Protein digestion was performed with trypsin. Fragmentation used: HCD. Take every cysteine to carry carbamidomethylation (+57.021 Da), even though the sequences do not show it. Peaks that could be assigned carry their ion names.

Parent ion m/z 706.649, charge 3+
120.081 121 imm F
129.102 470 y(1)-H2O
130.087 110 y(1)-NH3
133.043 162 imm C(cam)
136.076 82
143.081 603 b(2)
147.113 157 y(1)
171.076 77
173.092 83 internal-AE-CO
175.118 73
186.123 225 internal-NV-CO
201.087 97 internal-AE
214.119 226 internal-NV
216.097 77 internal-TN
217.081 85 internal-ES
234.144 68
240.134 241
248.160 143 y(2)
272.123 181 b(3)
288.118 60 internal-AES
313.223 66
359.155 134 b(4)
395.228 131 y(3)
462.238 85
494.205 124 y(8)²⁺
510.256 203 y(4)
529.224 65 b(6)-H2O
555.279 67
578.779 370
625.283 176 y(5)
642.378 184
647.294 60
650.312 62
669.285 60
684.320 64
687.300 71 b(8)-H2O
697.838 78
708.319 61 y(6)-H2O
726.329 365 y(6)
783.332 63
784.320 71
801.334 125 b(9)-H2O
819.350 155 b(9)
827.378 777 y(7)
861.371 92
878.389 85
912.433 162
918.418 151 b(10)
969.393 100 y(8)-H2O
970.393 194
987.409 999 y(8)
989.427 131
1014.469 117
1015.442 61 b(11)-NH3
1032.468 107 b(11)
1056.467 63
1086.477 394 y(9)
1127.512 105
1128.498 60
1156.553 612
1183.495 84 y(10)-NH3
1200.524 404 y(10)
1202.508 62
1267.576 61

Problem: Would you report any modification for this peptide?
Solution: No reportable modification.

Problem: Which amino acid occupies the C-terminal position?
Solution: Lysine [K].

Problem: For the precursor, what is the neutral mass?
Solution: From (m/z − 1.00728) × 3 we get 2116.925 Da.

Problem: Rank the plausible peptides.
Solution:
1. AAESSTGTNVNVCTTDDFTK: 99%

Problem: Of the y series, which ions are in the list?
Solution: y1, y2, y3, y4, y5, y6, y7, y8, y9 and y10.

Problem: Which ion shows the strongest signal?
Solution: The annotation at m/z 987.409 is y(8), which stands for the last 8 residues (CTTDDFTK), charge 1+.

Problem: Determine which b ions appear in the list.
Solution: b2, b3, b4, b9, b10 and b11.

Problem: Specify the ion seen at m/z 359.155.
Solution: The peak at m/z 359.155 is assigned to b(4), which represents the first 4 residues (AAES), charge 1+.